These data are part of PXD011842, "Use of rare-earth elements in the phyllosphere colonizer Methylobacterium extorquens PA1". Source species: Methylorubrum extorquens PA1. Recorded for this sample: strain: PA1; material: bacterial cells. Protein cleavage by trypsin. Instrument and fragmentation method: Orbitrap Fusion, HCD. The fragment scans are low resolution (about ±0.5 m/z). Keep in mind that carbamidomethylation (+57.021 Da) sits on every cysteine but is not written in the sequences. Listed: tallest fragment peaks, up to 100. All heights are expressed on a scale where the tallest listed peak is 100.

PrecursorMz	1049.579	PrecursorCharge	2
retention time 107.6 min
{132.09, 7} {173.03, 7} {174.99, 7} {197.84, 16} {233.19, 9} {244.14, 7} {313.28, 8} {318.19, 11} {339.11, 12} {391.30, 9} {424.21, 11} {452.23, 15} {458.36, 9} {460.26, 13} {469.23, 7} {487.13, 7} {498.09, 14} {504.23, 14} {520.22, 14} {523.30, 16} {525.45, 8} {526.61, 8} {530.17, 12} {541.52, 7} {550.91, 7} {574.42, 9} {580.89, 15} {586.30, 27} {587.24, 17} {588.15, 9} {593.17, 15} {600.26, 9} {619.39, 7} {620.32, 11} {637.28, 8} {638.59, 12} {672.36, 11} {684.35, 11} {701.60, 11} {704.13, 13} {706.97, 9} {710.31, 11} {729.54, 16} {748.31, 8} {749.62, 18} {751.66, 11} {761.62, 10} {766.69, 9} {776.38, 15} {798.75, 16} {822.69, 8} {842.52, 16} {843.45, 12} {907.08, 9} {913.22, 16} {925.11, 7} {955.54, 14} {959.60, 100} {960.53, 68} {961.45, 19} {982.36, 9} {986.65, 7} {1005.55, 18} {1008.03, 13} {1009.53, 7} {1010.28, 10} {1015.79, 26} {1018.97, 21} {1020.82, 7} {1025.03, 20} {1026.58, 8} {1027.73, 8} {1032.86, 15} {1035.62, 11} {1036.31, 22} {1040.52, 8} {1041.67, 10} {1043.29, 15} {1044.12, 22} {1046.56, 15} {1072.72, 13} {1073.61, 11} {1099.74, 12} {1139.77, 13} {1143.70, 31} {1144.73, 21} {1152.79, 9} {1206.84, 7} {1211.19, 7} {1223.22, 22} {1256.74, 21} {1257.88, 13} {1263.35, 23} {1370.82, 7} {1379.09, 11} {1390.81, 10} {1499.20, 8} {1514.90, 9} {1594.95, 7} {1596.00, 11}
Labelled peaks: {"a2": 233.19, "b3": 318.19, "b5": 504.23, "y4": 586.30, "b7": 672.36, "b8": 729.54, "y13^2 or y5": 749.62, "b9": 842.52, "b10": 955.54, "y7": 959.60, "y7 isotope": 960.53, "b11": 1026.58, "p-18^2": 1040.52, "y8": 1072.72, "b12": 1139.77, "y9": 1143.70, "y9 isotope": 1144.73, "y10": 1256.74, "y10 isotope": 1257.88, "y14": 1594.95}
Interpretation: LFGADPAGIIALPLYPWQR
P(correct): 0.99
Competing matches: -
Calculated mass: 2097.1411 Da
Share of listed intensity explained: 32%
Backbone bonds with an ion: 9 of 18
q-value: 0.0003
Protein match: Putative fatty acid synthase multidomain protein (RkpA-like wcbR-like) (TK0001_4078, A0A2N9ATX9)
Organism: Methylorubrum extorquens
Precursor neutral mass: 2097.143 Da